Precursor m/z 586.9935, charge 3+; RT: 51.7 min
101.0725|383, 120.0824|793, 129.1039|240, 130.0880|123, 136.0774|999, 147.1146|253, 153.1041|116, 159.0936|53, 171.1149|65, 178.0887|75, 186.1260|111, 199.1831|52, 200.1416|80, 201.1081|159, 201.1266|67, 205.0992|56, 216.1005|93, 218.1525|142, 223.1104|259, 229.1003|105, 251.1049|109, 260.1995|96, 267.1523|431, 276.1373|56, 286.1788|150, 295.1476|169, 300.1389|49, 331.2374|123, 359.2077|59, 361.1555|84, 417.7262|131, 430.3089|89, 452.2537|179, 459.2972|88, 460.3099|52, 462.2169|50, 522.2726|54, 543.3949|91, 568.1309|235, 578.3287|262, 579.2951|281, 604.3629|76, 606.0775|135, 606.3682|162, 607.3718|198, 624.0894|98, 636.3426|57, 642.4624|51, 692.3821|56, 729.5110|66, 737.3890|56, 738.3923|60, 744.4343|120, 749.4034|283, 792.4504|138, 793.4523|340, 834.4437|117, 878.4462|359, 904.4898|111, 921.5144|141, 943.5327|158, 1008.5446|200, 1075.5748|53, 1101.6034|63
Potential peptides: {"FGPDLKPVAPTFDINK": "90%"}
Formula: C83H127N19O23 | Mass error: +13.3 ppm | Intensity explained: 19% | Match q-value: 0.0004 | From protein: DUF1456 family protein (KIJ07_03415, A0ABS7V2Z9) | Protein positions: 75-90 | Species: Leuconostoc gelidum | Neutral mass: 1757.959 Da
Annotation: 120.0824 imm F; 129.1039 y1-H2O; 130.0880 y1-NH3; 147.1146 y1; 205.0992 b2; 417.7262 y7 2+; 636.3426 y5; 737.3890 y6; 738.3923 b7-NH3; 834.4437 y7; 1101.6034 y10
Likely also present: YSQWFQLAK, 2+, precursor 585.81. Ions: 218.1525 y2; 251.1049 b2; 331.2374 y3; 459.2972 y4; 606.3682 y5; 792.4504 y6

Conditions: Sample conditions: material: bacterial cells; medium: meat simulation medium; time: exponential growth phase. The proteins had been digested by trypsin. MS instrument: Q Exactive HF-X | fragmentation: HCD.